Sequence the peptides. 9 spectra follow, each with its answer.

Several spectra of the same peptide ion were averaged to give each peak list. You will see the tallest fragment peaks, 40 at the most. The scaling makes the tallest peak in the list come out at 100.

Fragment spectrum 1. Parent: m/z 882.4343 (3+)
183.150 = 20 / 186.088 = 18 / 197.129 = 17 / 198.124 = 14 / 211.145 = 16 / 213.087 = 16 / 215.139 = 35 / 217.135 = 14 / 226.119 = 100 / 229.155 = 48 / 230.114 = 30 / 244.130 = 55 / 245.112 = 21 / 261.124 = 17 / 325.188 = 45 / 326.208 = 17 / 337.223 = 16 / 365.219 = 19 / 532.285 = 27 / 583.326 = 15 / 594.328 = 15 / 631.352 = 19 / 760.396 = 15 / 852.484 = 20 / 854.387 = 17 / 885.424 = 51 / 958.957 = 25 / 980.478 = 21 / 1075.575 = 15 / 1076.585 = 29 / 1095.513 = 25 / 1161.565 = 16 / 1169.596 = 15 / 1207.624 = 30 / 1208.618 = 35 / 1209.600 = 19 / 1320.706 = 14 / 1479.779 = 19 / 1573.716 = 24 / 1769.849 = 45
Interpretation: PQVYAGLFPVSSDDYEAFRDALGK
Reliability: probable
Other candidates: none found
Monoisotopic mass: 2644.2809 Da
Backbone bonds with an ion: 6 of 23
Protein's organism: Escherichia coli
Assignments: [(226.119, "b2+"), (885.424, "y16++"), (1769.849, "y16+"), (325.188, "b3+"), (958.957, "y17++"), (1573.716, "y14+"), (1169.596, "y10+"), (198.124, "a2+")]

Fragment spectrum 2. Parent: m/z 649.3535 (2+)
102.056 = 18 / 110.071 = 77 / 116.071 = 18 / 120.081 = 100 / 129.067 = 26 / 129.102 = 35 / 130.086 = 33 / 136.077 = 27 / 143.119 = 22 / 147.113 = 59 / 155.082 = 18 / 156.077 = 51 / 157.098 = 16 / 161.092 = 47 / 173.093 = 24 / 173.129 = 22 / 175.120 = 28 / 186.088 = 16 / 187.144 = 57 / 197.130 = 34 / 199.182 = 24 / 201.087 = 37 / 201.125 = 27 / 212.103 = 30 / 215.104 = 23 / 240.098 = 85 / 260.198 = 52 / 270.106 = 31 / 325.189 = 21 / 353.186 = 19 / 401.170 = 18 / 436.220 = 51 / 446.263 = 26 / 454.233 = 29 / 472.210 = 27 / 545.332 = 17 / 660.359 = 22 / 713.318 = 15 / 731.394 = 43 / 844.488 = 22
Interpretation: Q[Gln->pyro-Glu]QITLADVADIK
Reliability: secure
Other candidates: none found
Monoisotopic mass: 1296.6925 Da
Backbone bonds with an ion: 9 of 11
Protein's organism: Escherichia coli
Assignments: [(240.098, "b2+"), (147.113, "y1+"), (260.198, "y2+"), (436.220, "b4-H2O+"), (731.394, "y7+"), (129.102, "y1-H2O+"), (130.086, "y1-NH3+"), (212.103, "a2+"), (454.233, "b4+"), (446.263, "y4+"), (844.488, "y8+"), (660.359, "y6+"), (325.189, "a3+"), (353.186, "b3+"), (401.170, "internal DVAD"), (545.332, "y5+")]

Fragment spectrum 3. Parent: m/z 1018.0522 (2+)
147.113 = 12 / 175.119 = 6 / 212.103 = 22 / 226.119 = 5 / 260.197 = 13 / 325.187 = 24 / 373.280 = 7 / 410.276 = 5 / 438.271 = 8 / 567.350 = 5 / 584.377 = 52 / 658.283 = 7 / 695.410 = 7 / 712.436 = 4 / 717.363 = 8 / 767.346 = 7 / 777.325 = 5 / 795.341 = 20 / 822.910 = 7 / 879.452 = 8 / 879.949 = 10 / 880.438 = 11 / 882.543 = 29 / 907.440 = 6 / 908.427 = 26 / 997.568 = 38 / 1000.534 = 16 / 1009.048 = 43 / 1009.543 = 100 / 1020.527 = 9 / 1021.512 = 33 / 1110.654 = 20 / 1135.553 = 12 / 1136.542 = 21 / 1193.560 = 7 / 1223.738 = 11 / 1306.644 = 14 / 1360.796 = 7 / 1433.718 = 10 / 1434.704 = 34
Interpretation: QPFSNTHLIN[Deamidated]GIQPNLLK
Reliability: secure
Other candidates: none found
Monoisotopic mass: 2034.0898 Da
Backbone bonds with an ion: 11 of 17
Protein's organism: Escherichia coli
Assignments: [(1009.543, "parent-NH3++"), (584.377, "y5+"), (1009.048, "parent-H2O++"), (997.568, "y9+"), (1434.704, "b13-NH3+"), (1021.512, "b9-NH3+"), (882.543, "y8+"), (908.427, "b8-NH3+"), (325.187, "internal PNL"), (212.103, "internal PN"), (1136.542, "b10-NH3+"), (795.341, "b7-NH3+"), (1110.654, "y10+"), (1306.644, "b12-NH3+"), (260.197, "y2+"), (147.113, "y1+"), (1135.553, "b10-H2O+"), (1223.738, "y11+"), (880.438, "b16-NH3++ isotope"), (1433.718, "b13-H2O+"), (879.949, "b16-NH3++"), (1020.527, "b9-H2O+"), (438.271, "internal PNLL"), (879.452, "b16-H2O++"), (717.363, "b13-H2O++"), (373.280, "y3+"), (1360.796, "y12+"), (1193.560, "b11-NH3+"), (695.410, "y6-NH3+"), (822.910, "b15-H2O++"), (658.283, "b6-NH3+"), (907.440, "b8-H2O+"), (567.350, "y5-NH3+"), (226.119, "b2+"), (712.436, "y6+")]

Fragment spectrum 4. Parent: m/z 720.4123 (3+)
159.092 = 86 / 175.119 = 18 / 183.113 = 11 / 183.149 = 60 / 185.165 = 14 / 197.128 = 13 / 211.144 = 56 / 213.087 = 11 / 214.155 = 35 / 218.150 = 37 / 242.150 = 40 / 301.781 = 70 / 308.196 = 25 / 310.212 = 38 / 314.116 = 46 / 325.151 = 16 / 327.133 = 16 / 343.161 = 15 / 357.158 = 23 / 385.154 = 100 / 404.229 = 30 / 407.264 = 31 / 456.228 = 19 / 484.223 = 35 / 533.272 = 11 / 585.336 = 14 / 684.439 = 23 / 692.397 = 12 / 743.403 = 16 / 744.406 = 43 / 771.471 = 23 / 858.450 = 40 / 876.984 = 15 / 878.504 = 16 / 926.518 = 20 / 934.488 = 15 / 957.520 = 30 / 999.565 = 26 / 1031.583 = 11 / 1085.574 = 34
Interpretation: PPIVIGDISRPAPITVEWAK
Reliability: probable
Other candidates: none found
Monoisotopic mass: 2158.2150 Da
Backbone bonds with an ion: 7 of 19
Protein's organism: Escherichia coli
Assignments: [(159.092, "imm W"), (310.212, "internal PIV"), (218.150, "y2+"), (407.264, "b4+"), (404.229, "y3+"), (308.196, "b3+"), (926.518, "y17++"), (878.504, "b17++"), (876.984, "y16++"), (692.397, "b7+"), (533.272, "y4+"), (1031.583, "y19++")]

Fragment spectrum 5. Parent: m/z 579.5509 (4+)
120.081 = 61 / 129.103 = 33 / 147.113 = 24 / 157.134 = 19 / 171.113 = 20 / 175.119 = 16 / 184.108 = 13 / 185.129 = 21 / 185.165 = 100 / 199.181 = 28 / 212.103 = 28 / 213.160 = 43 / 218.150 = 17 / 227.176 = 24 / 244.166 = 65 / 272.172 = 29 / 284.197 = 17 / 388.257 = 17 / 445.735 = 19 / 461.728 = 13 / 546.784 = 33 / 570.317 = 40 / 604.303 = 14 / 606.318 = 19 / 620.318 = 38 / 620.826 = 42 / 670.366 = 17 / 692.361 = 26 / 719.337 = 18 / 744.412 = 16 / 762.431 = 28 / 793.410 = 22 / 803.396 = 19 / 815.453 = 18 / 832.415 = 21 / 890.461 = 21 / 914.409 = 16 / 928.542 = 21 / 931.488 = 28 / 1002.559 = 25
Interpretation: PNKPYHGQIGFVSPTAEFTPK
Reliability: probable
Other candidates: none found
Monoisotopic mass: 2314.1746 Da
Backbone bonds with an ion: 9 of 20
Assignments: [(244.166, "y2+"), (120.081, "imm F"), (620.826, "b11++ isotope"), (620.318, "b11++"), (129.103, "y1-H2O+"), (546.784, "b10++"), (212.103, "b2+"), (692.361, "y6+"), (147.113, "y1+"), (793.410, "y7+"), (890.461, "y8+"), (171.113, "internal IG"), (445.735, "y8++"), (604.303, "y5-NH3+"), (461.728, "b8++"), (184.108, "a2+")]

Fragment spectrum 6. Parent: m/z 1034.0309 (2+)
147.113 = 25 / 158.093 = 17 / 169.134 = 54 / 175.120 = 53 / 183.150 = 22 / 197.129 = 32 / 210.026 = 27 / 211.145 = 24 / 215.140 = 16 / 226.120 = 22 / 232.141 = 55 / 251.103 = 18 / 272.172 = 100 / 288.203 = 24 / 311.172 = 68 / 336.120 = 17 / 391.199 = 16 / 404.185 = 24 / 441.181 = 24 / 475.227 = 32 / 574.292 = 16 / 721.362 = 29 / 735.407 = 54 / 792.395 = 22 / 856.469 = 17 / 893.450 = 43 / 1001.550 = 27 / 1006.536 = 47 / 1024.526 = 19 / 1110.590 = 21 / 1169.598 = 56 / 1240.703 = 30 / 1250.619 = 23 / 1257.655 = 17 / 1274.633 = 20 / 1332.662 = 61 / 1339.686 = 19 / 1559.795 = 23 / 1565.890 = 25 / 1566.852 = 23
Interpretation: Q[Gln->pyro-Glu]SIPVNLYYLTAFVGADGR
Reliability: secure
Other candidates: none found
Monoisotopic mass: 2066.0473 Da
Backbone bonds with an ion: 11 of 18
Protein's organism: Escherichia coli
Assignments: [(311.172, "internal PVN"), (1332.662, "y12+"), (1169.598, "y11+"), (232.141, "y2+"), (169.134, "internal PV-CO"), (735.407, "b7+"), (175.120, "y1+"), (1006.536, "y10+"), (893.450, "y9+"), (197.129, "internal PV"), (475.227, "y5+"), (721.362, "y7+"), (211.145, "internal IP"), (1559.795, "y14+"), (792.395, "y8+"), (183.150, "internal IP-CO"), (158.093, "y1-NH3+"), (1257.655, "b11-H2O+"), (574.292, "y6+"), (215.140, "internal LT"), (391.199, "b4-H2O+")]

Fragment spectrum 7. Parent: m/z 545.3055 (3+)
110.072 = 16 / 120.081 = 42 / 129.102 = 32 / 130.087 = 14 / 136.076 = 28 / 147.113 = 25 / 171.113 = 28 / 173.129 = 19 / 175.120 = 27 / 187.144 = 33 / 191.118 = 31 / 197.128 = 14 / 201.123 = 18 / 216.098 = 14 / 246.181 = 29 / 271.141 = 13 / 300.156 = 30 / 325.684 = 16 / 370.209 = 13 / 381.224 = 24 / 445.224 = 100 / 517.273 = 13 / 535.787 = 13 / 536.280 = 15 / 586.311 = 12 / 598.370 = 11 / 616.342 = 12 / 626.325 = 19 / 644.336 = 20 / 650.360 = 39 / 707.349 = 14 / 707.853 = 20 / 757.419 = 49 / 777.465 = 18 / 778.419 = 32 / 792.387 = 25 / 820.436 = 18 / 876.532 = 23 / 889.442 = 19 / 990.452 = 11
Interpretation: RDGTITLVGAPATPHK
Reliability: probable
Other candidates: none found
Monoisotopic mass: 1632.8948 Da
Backbone bonds with an ion: 6 of 15
Assignments: [(757.419, "b7+"), (650.360, "y6+"), (129.102, "y1-H2O+"), (778.419, "y8+"), (191.118, "y3++"), (147.113, "y1+"), (381.224, "y3+"), (644.336, "b6+"), (626.325, "b6-H2O+"), (325.684, "y6++"), (110.072, "imm H"), (536.280, "y5-NH3+"), (130.087, "y1-NH3+"), (370.209, "b7-H2O++"), (616.342, "a6+")]

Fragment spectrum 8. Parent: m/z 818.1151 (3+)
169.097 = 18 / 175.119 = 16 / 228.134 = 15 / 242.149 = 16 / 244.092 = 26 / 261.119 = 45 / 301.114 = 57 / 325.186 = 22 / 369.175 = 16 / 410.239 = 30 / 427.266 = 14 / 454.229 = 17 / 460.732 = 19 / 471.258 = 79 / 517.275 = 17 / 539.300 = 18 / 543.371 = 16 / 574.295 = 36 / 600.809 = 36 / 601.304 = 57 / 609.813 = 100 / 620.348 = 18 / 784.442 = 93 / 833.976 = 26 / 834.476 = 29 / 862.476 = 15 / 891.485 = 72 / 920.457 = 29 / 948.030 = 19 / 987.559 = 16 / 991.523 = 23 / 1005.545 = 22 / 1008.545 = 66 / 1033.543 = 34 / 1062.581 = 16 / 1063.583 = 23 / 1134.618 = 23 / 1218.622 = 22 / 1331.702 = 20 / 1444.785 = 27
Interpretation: QAHVALQGDLNALLPALQQPLNQ
Reliability: probable
Other candidates: none found
Monoisotopic mass: 2451.3234 Da
Backbone bonds with an ion: 9 of 22
Protein's organism: Escherichia coli
Assignments: [(609.813, "b12++"), (471.258, "y4+"), (1008.545, "y9+"), (301.114, "internal QGD"), (601.304, "b12-NH3++"), (261.119, "y2+"), (600.809, "b12-H2O++"), (574.295, "b11++"), (1033.543, "b10+"), (410.239, "internal PALQ"), (920.457, "b9+"), (1444.785, "b14+"), (244.092, "y2-NH3+"), (325.186, "internal PLN"), (1218.622, "b12+"), (1005.545, "a10+"), (1331.702, "b13+"), (460.732, "b9++"), (169.097, "internal PA"), (620.348, "b6+"), (517.275, "b10++"), (454.229, "y4-NH3+"), (242.149, "internal LQ"), (228.134, "internal LN")]

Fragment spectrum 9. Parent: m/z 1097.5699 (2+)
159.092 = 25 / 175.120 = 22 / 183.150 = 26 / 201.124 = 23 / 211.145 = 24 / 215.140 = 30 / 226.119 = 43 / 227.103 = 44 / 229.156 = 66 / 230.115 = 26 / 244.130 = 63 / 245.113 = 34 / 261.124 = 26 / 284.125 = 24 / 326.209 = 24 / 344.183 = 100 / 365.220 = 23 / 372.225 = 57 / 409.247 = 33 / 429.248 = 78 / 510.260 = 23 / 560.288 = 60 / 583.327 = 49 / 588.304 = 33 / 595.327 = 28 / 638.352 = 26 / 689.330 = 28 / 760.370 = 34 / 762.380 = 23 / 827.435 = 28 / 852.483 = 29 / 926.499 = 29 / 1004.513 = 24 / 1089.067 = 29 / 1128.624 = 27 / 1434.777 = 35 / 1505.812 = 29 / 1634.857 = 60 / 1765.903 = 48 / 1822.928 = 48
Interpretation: Q[Gln->pyro-Glu]AILWQDLDRVLAEMGPQK
Reliability: probable
Other candidates: none found
Monoisotopic mass: 2193.1252 Da
Backbone bonds with an ion: 8 of 18
Protein's organism: Escherichia coli
Assignments: [(429.248, "y4+"), (1634.857, "b14+"), (560.288, "y5+"), (372.225, "y3+"), (1765.903, "b15+"), (1822.928, "b16+"), (226.119, "internal PQ"), (1434.777, "b12+"), (760.370, "y7+"), (409.247, "b4+"), (1505.812, "b13+"), (1089.067, "parent-NH3++"), (595.327, "b5+"), (689.330, "y6+"), (1128.624, "y10+"), (159.092, "imm W")]

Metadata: The sample was prepared from Escherichia coli. Ions fragmented via HCD.